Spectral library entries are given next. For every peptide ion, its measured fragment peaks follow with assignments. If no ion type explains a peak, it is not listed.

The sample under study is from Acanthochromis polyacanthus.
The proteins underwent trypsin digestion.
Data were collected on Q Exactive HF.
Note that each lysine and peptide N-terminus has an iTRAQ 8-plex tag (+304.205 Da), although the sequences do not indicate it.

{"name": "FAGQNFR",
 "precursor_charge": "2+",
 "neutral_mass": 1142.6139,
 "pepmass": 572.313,
 "ms2": [
  {"mz": 101.071, "intensity": 1448, "ion": "Imm-Q"},
  {"mz": 112.087, "intensity": 1323, "ion": "Imm-R-NH3"},
  {"mz": 158.093, "intensity": 3307, "ion": "y1-NH3"},
  {"mz": 175.119, "intensity": 10000, "ion": "y1"},
  {"mz": 305.165, "intensity": 975, "ion": "y2-NH3"},
  {"mz": 305.210, "intensity": 3770, "ion": "intact tag"},
  {"mz": 322.189, "intensity": 1210, "ion": "y2"},
  {"mz": 419.204, "intensity": 1247, "ion": "y3-NH3"},
  {"mz": 424.284, "intensity": 1170, "ion": "a1"},
  {"mz": 452.279, "intensity": 7541, "ion": "b1"},
  {"mz": 523.317, "intensity": 3762, "ion": "b2"},
  {"mz": 621.312, "intensity": 5270, "ion": "y5"},
  {"mz": 692.347, "intensity": 8750, "ion": "y6"}
]}
Estimated confidence: 0.98